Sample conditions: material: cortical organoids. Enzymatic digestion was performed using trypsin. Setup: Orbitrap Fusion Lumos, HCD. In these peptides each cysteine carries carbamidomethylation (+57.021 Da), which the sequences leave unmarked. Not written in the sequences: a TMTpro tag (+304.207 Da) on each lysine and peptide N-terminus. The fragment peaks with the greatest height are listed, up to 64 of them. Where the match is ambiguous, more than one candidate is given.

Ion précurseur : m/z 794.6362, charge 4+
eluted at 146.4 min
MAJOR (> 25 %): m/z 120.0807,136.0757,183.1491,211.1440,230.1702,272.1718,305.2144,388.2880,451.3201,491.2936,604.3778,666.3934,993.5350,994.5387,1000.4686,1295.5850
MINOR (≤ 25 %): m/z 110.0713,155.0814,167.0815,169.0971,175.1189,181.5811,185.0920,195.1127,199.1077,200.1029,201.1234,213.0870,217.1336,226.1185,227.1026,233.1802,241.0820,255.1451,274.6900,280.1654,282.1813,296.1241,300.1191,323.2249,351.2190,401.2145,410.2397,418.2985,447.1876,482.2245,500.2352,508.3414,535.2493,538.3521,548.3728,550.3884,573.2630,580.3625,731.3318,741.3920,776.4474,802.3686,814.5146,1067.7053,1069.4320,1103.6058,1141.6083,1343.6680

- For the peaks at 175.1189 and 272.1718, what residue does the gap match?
  Gap: 97.0529 | Match: proline (P) | Residue mass: 97.0528

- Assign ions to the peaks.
  175.1189  y1
255.1451  y2-NH3
272.1718  y2
282.1813  internal APL
305.2144  intact tag
401.2145  y3
410.2397  internal QAPL
491.2936  b1
500.2352  internal PLSSD
535.2493  y11-H3PO4 2+
573.2630  y5
604.3778  b2
731.3318  y7
802.3686  y8
814.5146  b4
1000.4686  y10
1103.6058  b7
1295.5850  y13-H3PO4

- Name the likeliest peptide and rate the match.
  WIPLSSDAQAPLAQPES[+79.9663]PTASAGDEPR, firm

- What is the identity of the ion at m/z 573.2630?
  The ion y5 gives the peak at m/z 573.2630; it corresponds to the last 5 residues (GDEPR), charge 1+.

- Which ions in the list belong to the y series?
  y1, y2, y3, y5, y7, y8 and y10.

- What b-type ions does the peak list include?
  b1, b2, b4 and b7.